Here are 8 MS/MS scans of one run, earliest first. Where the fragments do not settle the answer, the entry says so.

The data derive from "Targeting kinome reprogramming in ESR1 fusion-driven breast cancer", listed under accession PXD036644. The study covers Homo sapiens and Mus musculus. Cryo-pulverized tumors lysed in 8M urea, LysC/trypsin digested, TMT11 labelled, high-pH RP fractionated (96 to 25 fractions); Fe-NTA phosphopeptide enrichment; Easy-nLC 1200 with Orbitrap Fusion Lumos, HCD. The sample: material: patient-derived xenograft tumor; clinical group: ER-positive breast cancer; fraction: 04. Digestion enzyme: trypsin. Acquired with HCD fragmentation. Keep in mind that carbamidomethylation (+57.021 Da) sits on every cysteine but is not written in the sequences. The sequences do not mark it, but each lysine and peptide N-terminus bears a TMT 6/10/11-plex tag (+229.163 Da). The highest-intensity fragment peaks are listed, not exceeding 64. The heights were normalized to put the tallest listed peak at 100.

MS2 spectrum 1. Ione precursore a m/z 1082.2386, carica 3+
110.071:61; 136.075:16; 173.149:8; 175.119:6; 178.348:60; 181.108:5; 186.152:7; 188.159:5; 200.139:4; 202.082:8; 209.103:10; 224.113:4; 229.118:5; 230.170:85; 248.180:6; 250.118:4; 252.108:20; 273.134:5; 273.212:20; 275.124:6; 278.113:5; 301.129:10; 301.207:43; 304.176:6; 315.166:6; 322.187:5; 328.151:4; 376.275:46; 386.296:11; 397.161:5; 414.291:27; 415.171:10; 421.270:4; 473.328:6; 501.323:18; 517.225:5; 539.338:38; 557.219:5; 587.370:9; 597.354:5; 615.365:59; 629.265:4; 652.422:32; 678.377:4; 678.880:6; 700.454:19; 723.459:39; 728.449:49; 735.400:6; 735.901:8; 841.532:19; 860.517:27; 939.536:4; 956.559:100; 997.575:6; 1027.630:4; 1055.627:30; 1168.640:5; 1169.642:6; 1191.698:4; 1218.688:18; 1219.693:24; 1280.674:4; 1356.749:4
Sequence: ALSNLIDVYHNYSNIQGNHHALYK isolated at M+2 - 0.65; ALSNLIDVYHNYSN(deam)IQGNHHALYK isolated at M+1 - 0.10; ALSNLIDVYHNYSNIQGN(deam)HHALYK isolated at M+1 - 0.10; ALSNLIDVYHNYSNIQ(deam)GNHHALYK isolated at M+1 - 0.05
Organism: Mus musculus
Fragment ions, taking the likeliest candidate:
110.071:61 [imm(H)]; 136.075:16 [imm(Y)]; 173.149:8 [n/a]; 175.119:6 [n/a]; 178.348:60 [n/a]; 181.108:5 [int. HA-CO]; 186.152:7 [n/a]; 188.159:5 [n/a]; 200.139:4 [n/a]; 202.082:8 [int. SN]; 209.103:10 [int. HA]; 224.113:4 [int. HN-CO]; 229.118:5 [int. ID]; 230.170:85 [cleaved tag]; 248.180:6 [n/a]; 250.118:4 [int. NY-CO]; 252.108:20 [int. HN]; 273.134:5 [int. YH-CO]; 273.212:20 [a1]; 275.124:6 [int. HH]; 278.113:5 [int. NY]; 301.129:10 [int. YH]; 301.207:43 [b1]; 304.176:6 [n/a]; 315.166:6 [int. LSN]; 322.187:5 [int. HAL]; 328.151:4 [n/a]; 376.275:46 [y1]; 386.296:11 [a2]; 397.161:5 [n/a]; 414.291:27 [b2]; 415.171:10 [int. YHN]; 421.270:4 [n/a]; 473.328:6 [a3]; 501.323:18 [b3]; 517.225:5 [n/a]; 539.338:38 [y2]; 557.219:5 [n/a]; 587.370:9 [a4]; 597.354:5 [b4-H2O]; 615.365:59 [b4]; 629.265:4 [n/a]; 652.422:32 [y3]; 678.377:4 [b10++]; 678.880:6 [b10++ 13C]; 700.454:19 [a5]; 723.459:39 [y4]; 728.449:49 [b5]; 735.400:6 [b11++]; 735.901:8 [b11++ 13C]; 841.532:19 [b6]; 860.517:27 [y5]; 939.536:4 [b7-NH3]; 956.559:100 [b7]; 997.575:6 [y6]; 1027.630:4 [a8]; 1055.627:30 [b8]; 1168.640:5 [y8]; 1169.642:6 [y8 13C]; 1191.698:4 [n/a]; 1218.688:18 [b9]; 1219.693:24 [b9 13C]; 1280.674:4 [n/a]; 1356.749:4 [n/a]

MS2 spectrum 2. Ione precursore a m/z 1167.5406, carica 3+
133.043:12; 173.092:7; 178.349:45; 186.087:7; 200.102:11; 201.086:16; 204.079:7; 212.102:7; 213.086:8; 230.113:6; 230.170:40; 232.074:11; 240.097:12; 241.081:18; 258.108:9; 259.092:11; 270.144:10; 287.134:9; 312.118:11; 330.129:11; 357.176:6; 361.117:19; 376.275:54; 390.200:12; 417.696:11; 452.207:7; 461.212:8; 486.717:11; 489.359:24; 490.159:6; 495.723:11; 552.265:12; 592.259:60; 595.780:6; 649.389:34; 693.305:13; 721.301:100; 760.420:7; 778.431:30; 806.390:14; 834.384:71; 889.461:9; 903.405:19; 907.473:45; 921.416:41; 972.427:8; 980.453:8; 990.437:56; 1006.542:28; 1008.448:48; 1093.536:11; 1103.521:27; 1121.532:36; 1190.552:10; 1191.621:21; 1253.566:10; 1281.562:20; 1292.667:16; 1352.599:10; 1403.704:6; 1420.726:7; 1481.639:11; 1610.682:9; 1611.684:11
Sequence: CSDEISSLCAEEAAAQEQTGQVEECLK - 0.99
Chemical formula: C136[13C]8H236N36[15N]2O56S3 | Error: -4.5 ppm | Intensity explained: 89% | Organism: Homo sapiens
Fragment ions:
133.043:12 [imm(C(cam))]; 173.092:7 [int. AE-CO]; 178.349:45 [n/a]; 186.087:7 [int. GQ]; 200.102:11 [int. AQ]; 201.086:16 [int. AE]; 204.079:7 [int. CA-CO]; 212.102:7 [int. QT-H2O]; 213.086:8 [n/a]; 230.113:6 [int. QT]; 230.170:40 [cleaved tag]; 232.074:11 [int. CA]; 240.097:12 [int. QE-H2O]; 241.081:18 [int. EE-H2O]; 258.108:9 [int. QE]; 259.092:11 [int. EE]; 270.144:10 [n/a]; 287.134:9 [int. QTG]; 312.118:11 [int. AEE-H2O]; 330.129:11 [int. AEE]; 357.176:6 [int. QVE]; 361.117:19 [int. CAE]; 376.275:54 [y1]; 390.200:12 [b1]; 417.696:11 [n/a]; 452.207:7 [n/a]; 461.212:8 [n/a]; 486.717:11 [n/a]; 489.359:24 [y2]; 490.159:6 [int. CAEE]; 495.723:11 [n/a]; 552.265:12 [n/a]; 592.259:60 [b3]; 595.780:6 [n/a]; 649.389:34 [y3]; 693.305:13 [a4]; 721.301:100 [b4]; 760.420:7 [y4-H2O]; 778.431:30 [y4]; 806.390:14 [a5]; 834.384:71 [b5]; 889.461:9 [y5-H2O]; 903.405:19 [b6-H2O]; 907.473:45 [y5]; 921.416:41 [b6]; 972.427:8 [n/a]; 980.453:8 [a7]; 990.437:56 [b7-H2O]; 1006.542:28 [y6]; 1008.448:48 [b7]; 1093.536:11 [a8]; 1103.521:27 [b8-H2O]; 1121.532:36 [b8]; 1190.552:10 [y19++]; 1191.621:21 [y8]; 1253.566:10 [a9]; 1281.562:20 [b9]; 1292.667:16 [y9]; 1352.599:10 [b10]; 1403.704:6 [y10-NH3]; 1420.726:7 [y10]; 1481.639:11 [b11]; 1610.682:9 [b12]; 1611.684:11 [b12 13C]

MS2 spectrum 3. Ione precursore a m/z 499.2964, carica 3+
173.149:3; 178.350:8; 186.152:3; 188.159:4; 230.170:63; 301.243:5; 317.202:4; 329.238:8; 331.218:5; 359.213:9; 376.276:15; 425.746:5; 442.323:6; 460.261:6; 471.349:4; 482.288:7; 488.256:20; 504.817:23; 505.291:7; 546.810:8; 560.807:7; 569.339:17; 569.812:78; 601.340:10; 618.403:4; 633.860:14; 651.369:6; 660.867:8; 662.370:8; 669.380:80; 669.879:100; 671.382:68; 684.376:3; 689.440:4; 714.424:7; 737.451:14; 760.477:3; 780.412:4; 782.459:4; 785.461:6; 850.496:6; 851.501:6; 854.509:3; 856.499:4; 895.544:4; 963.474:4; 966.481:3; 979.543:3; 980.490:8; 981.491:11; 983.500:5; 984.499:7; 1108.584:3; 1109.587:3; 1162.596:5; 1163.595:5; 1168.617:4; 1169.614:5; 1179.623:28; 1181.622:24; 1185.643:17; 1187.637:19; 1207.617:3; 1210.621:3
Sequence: EEILAALEK + a sodium ion in place of a proton (+21.982 Da) (site open) - 0.90
Organism: Mus musculus
Fragment ions:
173.149:3 [n/a]; 178.350:8 [n/a]; 186.152:3 [n/a]; 188.159:4 [n/a]; 230.170:63 [cleaved tag]; 301.243:5 [n/a]; 317.202:4 [n/a]; 329.238:8 [n/a]; 331.218:5 [a1]; 359.213:9 [b1]; 376.276:15 [y1]; 425.746:5 [n/a]; 442.323:6 [n/a]; 460.261:6 [a2]; 471.349:4 [n/a]; 482.288:7 [n/a]; 488.256:20 [b2]; 504.817:23 [y7++]; 505.291:7 [n/a]; 546.810:8 [n/a]; 560.807:7 [n/a]; 569.339:17 [y8++]; 569.812:78 [n/a]; 601.340:10 [b3]; 618.403:4 [n/a]; 633.860:14 [n/a]; 651.369:6 [n/a]; 660.867:8 [n/a]; 662.370:8 [n/a]; 669.380:80 [n/a]; 669.879:100 [n/a]; 671.382:68 [n/a]; 684.376:3 [n/a]; 689.440:4 [n/a]; 714.424:7 [b4]; 737.451:14 [n/a]; 760.477:3 [n/a]; 780.412:4 [n/a]; 782.459:4 [y5]; 785.461:6 [b5]; 850.496:6 [n/a]; 851.501:6 [n/a]; 854.509:3 [n/a]; 856.499:4 [b6]; 895.544:4 [y6]; 963.474:4 [n/a]; 966.481:3 [n/a]; 979.543:3 [n/a]; 980.490:8 [n/a]; 981.491:11 [n/a]; 983.500:5 [n/a]; 984.499:7 [n/a]; 1108.584:3 [n/a]; 1109.587:3 [n/a]; 1162.596:5 [n/a]; 1163.595:5 [n/a]; 1168.617:4 [n/a]; 1169.614:5 [n/a]; 1179.623:28 [n/a]; 1181.622:24 [n/a]; 1185.643:17 [n/a]; 1187.637:19 [n/a]; 1207.617:3 [n/a]; 1210.621:3 [n/a]

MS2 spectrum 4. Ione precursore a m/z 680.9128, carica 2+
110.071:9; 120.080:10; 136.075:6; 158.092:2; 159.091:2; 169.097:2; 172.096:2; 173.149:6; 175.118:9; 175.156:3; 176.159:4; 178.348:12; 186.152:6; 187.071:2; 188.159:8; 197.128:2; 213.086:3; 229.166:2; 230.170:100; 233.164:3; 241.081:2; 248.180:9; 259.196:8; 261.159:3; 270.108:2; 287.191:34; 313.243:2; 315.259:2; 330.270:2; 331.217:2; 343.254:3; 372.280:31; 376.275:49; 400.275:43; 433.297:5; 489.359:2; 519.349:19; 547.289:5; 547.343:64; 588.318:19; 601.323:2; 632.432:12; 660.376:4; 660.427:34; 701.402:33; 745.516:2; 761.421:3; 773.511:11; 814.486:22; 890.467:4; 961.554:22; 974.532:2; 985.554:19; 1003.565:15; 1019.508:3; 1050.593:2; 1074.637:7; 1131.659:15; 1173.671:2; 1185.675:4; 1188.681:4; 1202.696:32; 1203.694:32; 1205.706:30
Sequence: GLFIID(-h2o)DK - 0.45; GLFIIDD(-h2o)K - 0.45
Fragment ions, taking the likeliest candidate:
110.071:9 [n/a]; 120.080:10 [imm(F)]; 136.075:6 [n/a]; 158.092:2 [n/a]; 159.091:2 [n/a]; 169.097:2 [n/a]; 172.096:2 [n/a]; 173.149:6 [n/a]; 175.118:9 [n/a]; 175.156:3 [n/a]; 176.159:4 [n/a]; 178.348:12 [n/a]; 186.152:6 [n/a]; 187.071:2 [n/a]; 188.159:8 [n/a]; 197.128:2 [n/a]; 213.086:3 [n/a]; 229.166:2 [n/a]; 230.170:100 [cleaved tag]; 233.164:3 [int. LF-CO]; 241.081:2 [n/a]; 248.180:9 [n/a]; 259.196:8 [a1]; 261.159:3 [int. LF]; 270.108:2 [n/a]; 287.191:34 [b1]; 313.243:2 [n/a]; 315.259:2 [n/a]; 330.270:2 [n/a]; 331.217:2 [n/a]; 343.254:3 [n/a]; 372.280:31 [a2]; 376.275:49 [y1]; 400.275:43 [b2]; 433.297:5 [n/a]; 489.359:2 [n/a]; 519.349:19 [a3]; 547.289:5 [n/a]; 547.343:64 [b3]; 588.318:19 [y3]; 601.323:2 [n/a]; 632.432:12 [a4]; 660.376:4 [n/a]; 660.427:34 [b4]; 701.402:33 [y4]; 745.516:2 [a5]; 761.421:3 [n/a]; 773.511:11 [b5]; 814.486:22 [y5]; 890.467:4 [n/a]; 961.554:22 [y6]; 974.532:2 [n/a]; 985.554:19 [b7]; 1003.565:15 [n/a]; 1019.508:3 [n/a]; 1050.593:2 [n/a]; 1074.637:7 [y7]; 1131.659:15 [n/a]; 1173.671:2 [n/a]; 1185.675:4 [n/a]; 1188.681:4 [n/a]; 1202.696:32 [n/a]; 1203.694:32 [n/a]; 1205.706:30 [n/a]

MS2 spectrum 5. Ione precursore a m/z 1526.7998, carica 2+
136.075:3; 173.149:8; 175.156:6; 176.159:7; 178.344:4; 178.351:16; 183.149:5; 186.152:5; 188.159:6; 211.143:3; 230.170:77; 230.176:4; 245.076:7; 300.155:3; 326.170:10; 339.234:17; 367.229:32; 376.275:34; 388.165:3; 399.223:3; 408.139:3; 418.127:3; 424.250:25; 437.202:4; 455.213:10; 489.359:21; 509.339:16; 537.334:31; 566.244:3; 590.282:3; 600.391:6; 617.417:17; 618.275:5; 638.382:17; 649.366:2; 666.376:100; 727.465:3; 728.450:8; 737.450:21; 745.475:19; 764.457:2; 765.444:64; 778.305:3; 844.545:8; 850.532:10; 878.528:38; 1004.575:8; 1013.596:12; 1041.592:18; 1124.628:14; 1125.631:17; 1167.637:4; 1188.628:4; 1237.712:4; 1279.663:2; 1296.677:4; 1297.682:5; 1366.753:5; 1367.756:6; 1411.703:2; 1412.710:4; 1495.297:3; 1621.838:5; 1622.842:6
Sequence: HGLEVIYM(ox)IEPIDEYCVQQLK isolated at M+1 - 0.99
Chemical formula: C132[13C]8H221N29[15N]2O40S2 | Intensity explained: 91%
Fragment ions:
136.075:3 [imm(Y)]; 173.149:8 [n/a]; 175.156:6 [n/a]; 176.159:7 [n/a]; 178.344:4 [n/a]; 178.351:16 [n/a]; 183.149:5 [int. PI-CO]; 186.152:5 [n/a]; 188.159:6 [n/a]; 211.143:3 [int. PI]; 230.170:77 [cleaved tag]; 230.176:4 [n/a]; 245.076:7 [int. DE]; 300.155:3 [int. GLE]; 326.170:10 [int. PID]; 339.234:17 [a1]; 367.229:32 [b1]; 376.275:34 [y1]; 388.165:3 [int. CVQ]; 399.223:3 [int. GLEV]; 408.139:3 [int. DEY]; 418.127:3 [n/a]; 424.250:25 [b2]; 437.202:4 [n/a]; 455.213:10 [int. EPID]; 489.359:21 [y2]; 509.339:16 [a3]; 537.334:31 [b3]; 566.244:3 [n/a]; 590.282:3 [n/a]; 600.391:6 [y3-NH3]; 617.417:17 [y3]; 618.275:5 [int. PIDEY]; 638.382:17 [a4]; 649.366:2 [n/a]; 666.376:100 [b4]; 727.465:3 [y4-H2O]; 728.450:8 [y4-NH3]; 737.450:21 [a5]; 745.475:19 [y4]; 764.457:2 [n/a]; 765.444:64 [b5]; 778.305:3 [int. PIDEYC]; 844.545:8 [y5]; 850.532:10 [a6]; 878.528:38 [b6]; 1004.575:8 [y6]; 1013.596:12 [a7]; 1041.592:18 [b7]; 1124.628:14 [b8-CH4SO]; 1125.631:17 [b8-CH4SO 13C]; 1167.637:4 [y7]; 1188.628:4 [b8]; 1237.712:4 [b9-CH4SO]; 1279.663:2 [y8-NH3]; 1296.677:4 [y8]; 1297.682:5 [y8 13C]; 1366.753:5 [b10-CH4SO]; 1367.756:6 [b10-CH4SO 13C]; 1411.703:2 [y9]; 1412.710:4 [y9 13C]; 1495.297:3 [n/a]; 1621.838:5 [y11]; 1622.842:6 [y11 13C]

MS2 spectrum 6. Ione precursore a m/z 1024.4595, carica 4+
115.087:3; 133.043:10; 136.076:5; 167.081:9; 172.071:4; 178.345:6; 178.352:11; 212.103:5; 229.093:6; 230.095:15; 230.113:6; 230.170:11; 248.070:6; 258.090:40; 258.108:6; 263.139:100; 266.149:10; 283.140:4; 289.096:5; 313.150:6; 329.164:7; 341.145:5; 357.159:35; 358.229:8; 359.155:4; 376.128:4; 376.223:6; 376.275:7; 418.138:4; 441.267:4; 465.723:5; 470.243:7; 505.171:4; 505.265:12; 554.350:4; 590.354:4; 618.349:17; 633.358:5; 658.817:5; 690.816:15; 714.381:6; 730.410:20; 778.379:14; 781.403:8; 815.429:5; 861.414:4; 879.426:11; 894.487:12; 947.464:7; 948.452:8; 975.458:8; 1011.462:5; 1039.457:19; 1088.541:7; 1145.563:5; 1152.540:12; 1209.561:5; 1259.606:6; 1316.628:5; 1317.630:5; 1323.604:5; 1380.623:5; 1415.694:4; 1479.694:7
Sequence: QM(ox)LCTCLGNGVSCQETAVTQTYGGNSNGEPCVLPF - 0.90
Chemical formula: C166[13C]4H269N46[15N]O60S5 | Error: -1.5 ppm | Intensity explained: 62%
Fragment ions:
115.087:3 [n/a]; 133.043:10 [imm(C(cam))]; 136.076:5 [imm(Y)]; 167.081:9 [n/a]; 172.071:4 [n/a]; 178.345:6 [n/a]; 178.352:11 [n/a]; 212.103:5 [n/a]; 229.093:6 [int. GNG]; 230.095:15 [n/a]; 230.113:6 [n/a]; 230.170:11 [cleaved tag]; 248.070:6 [n/a]; 258.090:40 [n/a]; 258.108:6 [n/a]; 263.139:100 [y2]; 266.149:10 [n/a]; 283.140:4 [n/a]; 289.096:5 [n/a]; 313.150:6 [n/a]; 329.164:7 [n/a]; 341.145:5 [int. QET-H2O]; 357.159:35 [int. PCV]; 358.229:8 [b1]; 359.155:4 [int. QET]; 376.128:4 [int. SCQ]; 376.223:6 [y3]; 376.275:7 [n/a]; 418.138:4 [int. CQE]; 441.267:4 [b2-CH4SO]; 465.723:5 [n/a]; 470.243:7 [int. PCVL]; 505.171:4 [int. SCQE]; 505.265:12 [b2]; 554.350:4 [b3-CH4SO]; 590.354:4 [a3]; 618.349:17 [b3]; 633.358:5 [n/a]; 658.817:5 [n/a]; 690.816:15 [n/a]; 714.381:6 [b4-CH4SO]; 730.410:20 [n/a]; 778.379:14 [b4]; 781.403:8 [n/a]; 815.429:5 [b5-CH4SO]; 861.414:4 [y7]; 879.426:11 [b5]; 894.487:12 [n/a]; 947.464:7 [n/a]; 948.452:8 [n/a]; 975.458:8 [b6-CH4SO]; 1011.462:5 [a6]; 1039.457:19 [b6]; 1088.541:7 [b7-CH4SO]; 1145.563:5 [b8-CH4SO]; 1152.540:12 [b7]; 1209.561:5 [b8]; 1259.606:6 [b9-CH4SO]; 1316.628:5 [b10-CH4SO]; 1317.630:5 [b10-CH4SO 13C]; 1323.604:5 [b9]; 1380.623:5 [b10]; 1415.694:4 [b11-CH4SO]; 1479.694:7 [b11]

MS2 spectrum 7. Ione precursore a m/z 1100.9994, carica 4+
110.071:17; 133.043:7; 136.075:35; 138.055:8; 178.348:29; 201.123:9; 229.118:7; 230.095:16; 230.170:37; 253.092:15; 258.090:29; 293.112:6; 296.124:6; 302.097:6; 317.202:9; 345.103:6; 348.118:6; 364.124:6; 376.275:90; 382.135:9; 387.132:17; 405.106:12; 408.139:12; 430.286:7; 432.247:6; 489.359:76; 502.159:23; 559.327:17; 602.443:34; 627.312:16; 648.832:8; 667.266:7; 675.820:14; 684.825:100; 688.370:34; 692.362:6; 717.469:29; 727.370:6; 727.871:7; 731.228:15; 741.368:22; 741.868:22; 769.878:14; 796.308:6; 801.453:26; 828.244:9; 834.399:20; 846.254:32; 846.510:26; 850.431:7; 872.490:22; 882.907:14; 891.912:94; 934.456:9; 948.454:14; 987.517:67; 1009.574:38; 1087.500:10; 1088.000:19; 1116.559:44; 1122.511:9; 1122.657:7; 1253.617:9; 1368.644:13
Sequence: SLEELADEHDLGEDIYDCVPCEDGGDDIYEDIIK isolated at M+1 - 0.99
Chemical formula: C182[13C]8H289N41[15N]2O72S2 | Intensity explained: 87% | Organism: Homo sapiens
Fragment ions:
110.071:17 [imm(H)]; 133.043:7 [imm(C(cam))]; 136.075:35 [imm(Y)]; 138.055:8 [n/a]; 178.348:29 [n/a]; 201.123:9 [int. DL-CO]; 229.118:7 [int. DL]; 230.095:16 [int. PC-CO]; 230.170:37 [cleaved tag]; 253.092:15 [int. HD]; 258.090:29 [int. PC]; 293.112:6 [int. YE]; 296.124:6 [n/a]; 302.097:6 [int. GED]; 317.202:9 [b1]; 345.103:6 [int. DGGD]; 348.118:6 [n/a]; 364.124:6 [int. DEH-H2O]; 376.275:90 [y1]; 382.135:9 [int. DEH]; 387.132:17 [int. PCE]; 405.106:12 [int. CED]; 408.139:12 [int. YED]; 430.286:7 [b2]; 432.247:6 [n/a]; 489.359:76 [y2]; 502.159:23 [int. PCED]; 559.327:17 [b3]; 602.443:34 [y3]; 627.312:16 [b9++]; 648.832:8 [n/a]; 667.266:7 [n/a]; 675.820:14 [b10-H2O++]; 684.825:100 [b10++]; 688.370:34 [b4]; 692.362:6 [n/a]; 717.469:29 [y4]; 727.370:6 [n/a]; 727.871:7 [n/a]; 731.228:15 [n/a]; 741.368:22 [b11++]; 741.868:22 [b11++ 13C]; 769.878:14 [b12++]; 796.308:6 [n/a]; 801.453:26 [b5]; 828.244:9 [n/a]; 834.399:20 [b13++]; 846.254:32 [n/a]; 846.510:26 [y5]; 850.431:7 [n/a]; 872.490:22 [b6]; 882.907:14 [b14-H2O++]; 891.912:94 [b14++]; 934.456:9 [n/a]; 948.454:14 [b15++]; 987.517:67 [b7]; 1009.574:38 [y6]; 1087.500:10 [b17++]; 1088.000:19 [b17++ 13C]; 1116.559:44 [b8]; 1122.511:9 [n/a]; 1122.657:7 [y7]; 1253.617:9 [b9]; 1368.644:13 [b10]

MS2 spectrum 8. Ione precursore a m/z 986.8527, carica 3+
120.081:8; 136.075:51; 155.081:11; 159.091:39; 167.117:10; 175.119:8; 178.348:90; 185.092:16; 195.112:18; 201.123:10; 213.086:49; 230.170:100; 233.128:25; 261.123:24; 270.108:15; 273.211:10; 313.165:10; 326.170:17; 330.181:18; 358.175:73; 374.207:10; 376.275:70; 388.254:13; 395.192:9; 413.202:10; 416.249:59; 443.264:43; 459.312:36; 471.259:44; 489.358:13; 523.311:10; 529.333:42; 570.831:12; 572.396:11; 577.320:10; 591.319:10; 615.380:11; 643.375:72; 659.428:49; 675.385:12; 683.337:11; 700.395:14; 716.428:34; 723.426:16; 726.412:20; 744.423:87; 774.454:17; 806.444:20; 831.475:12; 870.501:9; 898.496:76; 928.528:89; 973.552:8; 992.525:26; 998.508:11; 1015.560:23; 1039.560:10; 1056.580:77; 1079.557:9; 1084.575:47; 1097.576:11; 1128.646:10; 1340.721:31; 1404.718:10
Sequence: WLNTPGWPPYLPDLSPGDSLM(ox)K - 0.99
Chemical formula: C133[13C]8H210N28[15N]2O37S | Error: -1.4 ppm | Intensity explained: 73%
Fragment ions:
120.081:8 [n/a]; 136.075:51 [imm(Y)]; 155.081:11 [n/a]; 159.091:39 [imm(W)]; 167.117:10 [n/a]; 175.119:8 [n/a]; 178.348:90 [n/a]; 185.092:16 [n/a]; 195.112:18 [n/a]; 201.123:10 [n/a]; 213.086:49 [n/a]; 230.170:100 [cleaved tag]; 233.128:25 [n/a]; 261.123:24 [n/a]; 270.108:15 [int. PGD]; 273.211:10 [n/a]; 313.165:10 [n/a]; 326.170:17 [int. LPD]; 330.181:18 [n/a]; 358.175:73 [int. PPY]; 374.207:10 [int. PYL]; 376.275:70 [y1]; 388.254:13 [a1]; 395.192:9 [n/a]; 413.202:10 [int. PDLS]; 416.249:59 [b1]; 443.264:43 [n/a]; 459.312:36 [y2-CH4SO]; 471.259:44 [int. PPYL]; 489.358:13 [n/a]; 523.311:10 [y2]; 529.333:42 [b2]; 570.831:12 [n/a]; 572.396:11 [y3-CH4SO]; 577.320:10 [n/a]; 591.319:10 [n/a]; 615.380:11 [a3]; 643.375:72 [b3]; 659.428:49 [y4-CH4SO]; 675.385:12 [n/a]; 683.337:11 [int. PPYLPD]; 700.395:14 [n/a]; 716.428:34 [a4]; 723.426:16 [y4]; 726.412:20 [b4-H2O]; 744.423:87 [b4]; 774.454:17 [y5-CH4SO]; 806.444:20 [n/a]; 831.475:12 [y6-CH4SO]; 870.501:9 [a6]; 898.496:76 [b6]; 928.528:89 [y7-CH4SO]; 973.552:8 [n/a]; 992.525:26 [y7]; 998.508:11 [n/a]; 1015.560:23 [y8-CH4SO]; 1039.560:10 [n/a]; 1056.580:77 [a7]; 1079.557:9 [y8]; 1084.575:47 [b7]; 1097.576:11 [n/a]; 1128.646:10 [y9-CH4SO]; 1340.721:31 [y11-CH4SO]; 1404.718:10 [y11]